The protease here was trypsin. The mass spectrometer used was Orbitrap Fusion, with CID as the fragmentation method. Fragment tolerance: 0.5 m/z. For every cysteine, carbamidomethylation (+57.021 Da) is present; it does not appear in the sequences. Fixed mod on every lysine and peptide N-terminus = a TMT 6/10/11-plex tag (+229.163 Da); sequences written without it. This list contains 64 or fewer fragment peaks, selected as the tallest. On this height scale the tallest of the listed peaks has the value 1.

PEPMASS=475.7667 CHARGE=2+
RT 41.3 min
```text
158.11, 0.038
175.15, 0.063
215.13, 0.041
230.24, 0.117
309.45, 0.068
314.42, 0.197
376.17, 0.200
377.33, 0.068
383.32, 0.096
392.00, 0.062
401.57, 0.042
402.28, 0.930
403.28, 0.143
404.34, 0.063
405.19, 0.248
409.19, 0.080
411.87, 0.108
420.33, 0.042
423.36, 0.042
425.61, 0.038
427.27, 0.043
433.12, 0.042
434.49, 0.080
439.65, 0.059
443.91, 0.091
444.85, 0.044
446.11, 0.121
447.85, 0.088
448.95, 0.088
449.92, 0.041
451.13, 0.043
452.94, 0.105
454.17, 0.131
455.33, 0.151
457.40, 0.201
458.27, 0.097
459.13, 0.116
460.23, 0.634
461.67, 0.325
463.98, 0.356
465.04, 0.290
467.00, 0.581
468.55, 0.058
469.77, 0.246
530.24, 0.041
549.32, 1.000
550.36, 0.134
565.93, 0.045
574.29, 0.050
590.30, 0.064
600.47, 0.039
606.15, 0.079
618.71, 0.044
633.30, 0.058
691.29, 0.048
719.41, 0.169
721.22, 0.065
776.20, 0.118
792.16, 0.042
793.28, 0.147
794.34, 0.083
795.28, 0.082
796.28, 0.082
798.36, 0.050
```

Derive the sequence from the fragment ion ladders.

Taking the precursor at m/z 475.7667 with its charge of 2+, we get a neutral mass of 949.519 Da.

The y ladder begins at 19.018 (water plus a proton) and is read from the C-terminus:
y1 175.15: +156.13 = R
y(n) 402.28: +227.13 = a gap consistent with A + R, or L/I + N, or Q + V
y(n) 574.29: +172.01 = a gap consistent with A + T, or D + G
The gap from the last y ion to the whole peptide (MH+) is 376.24, which corresponds to F with the terminal +229.16

b series, N-terminal residue first, counted from a proton (1.007):
b2 434.49: +433.48 = a gap consistent with F + G, or G + M(+15.99), after taking off the terminal +229.16
b3 549.32: +114.83 = D
b5 719.41: +170.09 = a gap consistent with A + V, or G + L/I
(MH+ - H2O) less the final b ion: 213.11 = a gap consistent with G + R, or N + V

b 434.49 plus y 574.29 differs from the neutral mass plus two protons by 57.25 = G
b 719.41 plus y 175.15 differs from the neutral mass plus two protons by 56.97 = G

Together the steps give FGD{170.09}GR, with each open stretch written as its mass.

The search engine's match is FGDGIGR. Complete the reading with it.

Gap 170.09 -> GI (170.106)
Whole peptide: calculated 949.518 Da, measured 949.519.

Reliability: highly likely
Fragment ions:
y_1-NH3 158.11
y_1 175.15
y_2-NH3 215.13
y_4 402.28
y_4 isotope 403.28
b_2 434.49
precursor-H2O^2 467.00
b_3 549.32
b_3 isotope 550.36
y_6 574.29
b_5 719.41